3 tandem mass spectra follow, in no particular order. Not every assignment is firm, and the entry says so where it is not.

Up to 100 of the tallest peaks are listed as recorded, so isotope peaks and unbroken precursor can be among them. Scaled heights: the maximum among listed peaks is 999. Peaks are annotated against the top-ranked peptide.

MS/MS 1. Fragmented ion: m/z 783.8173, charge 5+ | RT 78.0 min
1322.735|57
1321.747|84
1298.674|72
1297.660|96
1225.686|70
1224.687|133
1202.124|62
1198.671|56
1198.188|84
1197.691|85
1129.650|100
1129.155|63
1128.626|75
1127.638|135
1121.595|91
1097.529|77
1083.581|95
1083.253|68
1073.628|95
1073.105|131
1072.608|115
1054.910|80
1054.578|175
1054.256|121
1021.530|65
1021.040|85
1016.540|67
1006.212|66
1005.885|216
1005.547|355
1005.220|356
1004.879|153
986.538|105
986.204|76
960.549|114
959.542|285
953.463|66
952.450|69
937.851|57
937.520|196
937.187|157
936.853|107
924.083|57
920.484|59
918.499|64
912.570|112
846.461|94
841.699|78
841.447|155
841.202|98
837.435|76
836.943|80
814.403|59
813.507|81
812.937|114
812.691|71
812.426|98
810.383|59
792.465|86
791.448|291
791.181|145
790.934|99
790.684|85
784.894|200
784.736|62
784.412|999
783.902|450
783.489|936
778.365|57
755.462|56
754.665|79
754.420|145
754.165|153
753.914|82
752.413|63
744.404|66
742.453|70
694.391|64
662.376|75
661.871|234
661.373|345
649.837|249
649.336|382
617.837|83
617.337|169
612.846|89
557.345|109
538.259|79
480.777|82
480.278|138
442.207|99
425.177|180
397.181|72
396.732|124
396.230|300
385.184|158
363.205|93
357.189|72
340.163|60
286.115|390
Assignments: 557.345 is y5 | 694.391 is y6 | 791.448 is y7 | 396.230 is y7++ | 959.542 is y9 | 480.278 is y9++ | 1127.638 is y11 | 1224.687 is y12 | 612.846 is y12++ | 1321.747 is y13 | 661.373 is y13++ | 1072.608 is y20++ | 1129.155 is y21++ | 1197.691 is y22++ | 936.853 is y27+++ | 1004.879 is y29+++ | 286.115 is b3 | 385.184 is b4 | 442.207 is b5 | 1297.660 is b25++ | 425.177 is b5-NH3 | 538.259 is b6-NH3 | 357.189 is a4 | 363.205 is int PPPA | 617.337 is int PHATLP | 396.732 is y7++ 13C | 480.777 is y9++ 13C | 661.871 is y13++ 13C | 662.376 is y13++ 13C2 | 937.187 is y27+++ 13C | 937.520 is y27+++ 13C2 | 937.851 is y27+++ 13C3 | 960.549 is y9 13C | 1005.220 is y29+++ 13C | 1005.547 is y29+++ 13C2 | 1005.885 is y29+++ 13C3 | 1073.105 is y20++ 13C | 1129.650 is y21++ 13C | 1198.188 is y22++ 13C | 1225.686 is y12 13C
Putative peptide: [Carbamidomethyl]-GGNVGINSFGFGGSNVHIILRPNTQPPPAPAPHATLPR (0.40)

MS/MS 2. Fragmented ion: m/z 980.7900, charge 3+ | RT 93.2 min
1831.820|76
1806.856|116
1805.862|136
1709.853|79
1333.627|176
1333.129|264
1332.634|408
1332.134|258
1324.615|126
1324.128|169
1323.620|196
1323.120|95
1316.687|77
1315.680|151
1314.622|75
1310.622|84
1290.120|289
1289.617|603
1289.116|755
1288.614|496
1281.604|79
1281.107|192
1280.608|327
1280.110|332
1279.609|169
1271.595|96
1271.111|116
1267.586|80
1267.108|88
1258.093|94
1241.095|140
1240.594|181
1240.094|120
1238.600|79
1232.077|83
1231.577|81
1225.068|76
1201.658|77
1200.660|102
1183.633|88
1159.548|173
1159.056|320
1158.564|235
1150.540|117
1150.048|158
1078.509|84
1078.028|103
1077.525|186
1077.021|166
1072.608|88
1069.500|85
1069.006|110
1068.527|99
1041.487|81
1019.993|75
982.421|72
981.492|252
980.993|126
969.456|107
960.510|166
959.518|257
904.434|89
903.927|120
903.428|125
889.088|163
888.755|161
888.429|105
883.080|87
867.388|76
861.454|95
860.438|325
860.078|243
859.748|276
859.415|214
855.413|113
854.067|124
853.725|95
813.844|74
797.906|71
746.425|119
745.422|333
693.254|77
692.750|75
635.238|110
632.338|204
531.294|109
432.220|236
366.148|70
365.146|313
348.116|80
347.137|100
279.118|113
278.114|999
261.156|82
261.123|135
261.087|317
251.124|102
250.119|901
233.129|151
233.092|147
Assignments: 261.156 is y2 | 432.220 is y4 | 531.294 is y5 | 632.338 is y6 | 745.422 is y7 | 860.438 is y8 | 959.518 is y9 | 1072.608 is y10 | 1200.660 is y11 | 1315.680 is y12 | 1709.853 is y15 | 855.413 is y15++ | 1019.993 is y18++ | 1077.021 is y19++ | 1158.564 is y20++ | 1240.094 is y21++ | 1288.614 is y22++ | 859.415 is y22+++ | 1332.134 is y23++ | 888.429 is y23+++ | 278.114 is b2 | 365.146 is b3 | 1183.633 is y11-NH3 | 1068.527 is y19-NH3++ | 1150.048 is y20-NH3++ | 1279.609 is y22-H2O++ | 1280.110 is y22-NH3++ | 1323.120 is y23-H2O++ | 1323.620 is y23-NH3++ | 261.087 is b2-NH3 | 347.137 is b3-H2O | 348.116 is b3-NH3 | 982.421 is b16-H2O++ | 250.119 is a2 | 233.129 is int PY-CO | 261.123 is int PY | 251.124 is a2 13C | 279.118 is b2 13C | 366.148 is b3 13C | 746.425 is y7 13C | 859.748 is y22+++ 13C | 860.078 is y22+++ 13C2 | 1077.525 is y19++ 13C | 1078.028 is y19++ 13C2 | 1150.540 is y20-NH3++ 13C | 1159.056 is y20++ 13C | 1159.548 is y20++ 13C2 | 1201.658 is y11 13C | 1240.594 is y21++ 13C | 1241.095 is y21++ 13C2 | 1280.608 is y22-NH3++ 13C | 1281.107 is y22-NH3++ 13C2 | 1281.604 is y22-NH3++ 13C3 | 1289.116 is y22++ 13C | 1289.617 is y22++ 13C2 | 1290.120 is y22++ 13C3 | 1316.687 is y12 13C | 1324.128 is y23-NH3++ 13C | 1332.634 is y23++ 13C | 1333.129 is y23++ 13C2 | 1333.627 is y23++ 13C3
Putative peptide: NYSPYYNTIDDLKDQIVDLTVGNNK with a calcium ion in place of two protons (+37.947 Da) (unlocalised) (0.90)
Protein match: Keratin, type I cytoskeletal 9 (KRT9, P35527)
Taxon: Homo sapiens

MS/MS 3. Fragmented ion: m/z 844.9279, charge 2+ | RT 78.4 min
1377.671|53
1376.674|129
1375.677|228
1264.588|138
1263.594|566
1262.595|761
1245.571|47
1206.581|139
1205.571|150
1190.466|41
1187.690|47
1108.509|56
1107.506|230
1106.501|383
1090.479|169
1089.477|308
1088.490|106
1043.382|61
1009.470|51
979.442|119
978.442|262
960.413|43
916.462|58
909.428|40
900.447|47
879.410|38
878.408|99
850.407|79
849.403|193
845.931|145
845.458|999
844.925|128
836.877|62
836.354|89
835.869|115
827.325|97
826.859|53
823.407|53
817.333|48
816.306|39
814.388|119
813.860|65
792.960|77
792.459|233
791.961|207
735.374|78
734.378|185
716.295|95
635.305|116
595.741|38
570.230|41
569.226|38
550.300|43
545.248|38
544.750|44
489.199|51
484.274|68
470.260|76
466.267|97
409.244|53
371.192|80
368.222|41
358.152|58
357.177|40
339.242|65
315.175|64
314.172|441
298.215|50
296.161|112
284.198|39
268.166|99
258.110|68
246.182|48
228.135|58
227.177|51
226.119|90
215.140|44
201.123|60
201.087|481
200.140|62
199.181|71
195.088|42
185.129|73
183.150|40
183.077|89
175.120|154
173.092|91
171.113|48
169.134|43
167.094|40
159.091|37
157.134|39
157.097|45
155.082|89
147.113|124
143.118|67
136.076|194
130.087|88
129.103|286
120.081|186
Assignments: 147.113 is y1 | 246.182 is y2 | 409.244 is y3 | 635.305 is y5 | 734.378 is y6 | 849.403 is y7 | 978.442 is y8 | 1106.501 is y9 | 1205.571 is y10 | 1262.595 is y11 | 1375.677 is y12 | 201.087 is b2 | 314.172 is b3 | 484.274 is b5 | 129.103 is y1-H2O | 130.087 is y1-NH3 | 1088.490 is y9-H2O | 1089.477 is y9-NH3 | 544.750 is y9-H2O++ | 1245.571 is y11-NH3 | 183.077 is b2-H2O | 296.161 is b3-H2O | 466.267 is b5-H2O | 173.092 is a2 | 844.925 is p++ | 143.118 is int LG-CO | 157.097 is int GV | 157.134 is int AL-CO | 171.113 is int LG | 185.129 is int AL | 199.181 is int LL-CO | 200.140 is int VQ-CO | 227.177 is int LL | 228.135 is int VQ | 258.110 is int QE | 284.198 is int LLG | 298.215 is int ALL | 357.177 is int VQE | 489.199 is int VD[Dehydrated]EY | 136.076 is imm Y | 315.175 is b3 13C | 545.248 is y9-H2O++ 13C | 850.407 is y7 13C | 979.442 is y8 13C | 1090.479 is y9-NH3 13C | 1107.506 is y9 13C | 1108.509 is y9 13C2 | 1206.581 is y10 13C | 1263.594 is y11 13C | 1264.588 is y11 13C2 | 1376.674 is y12 13C | 1377.671 is y12 13C2
Putative peptide: EALLGVQEDVD[Dehydrated]EYVK (0.65); else EALLGVQEDVDE[Dehydrated]YVK (0.25)
Protein match: Reticulocalbin-2 (RCN2, Q14257)
Taxon: Homo sapiens

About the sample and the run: The material is from Homo sapiens. Sample conditions: material: anti-Flag immunoprecipitate from whole-cell lysate; extract: Flag affinity pull-down, SDS-PAGE gel bands. The proteins were cleaved with trypsin. Instrument and fragmentation method: Q Exactive HF, HCD.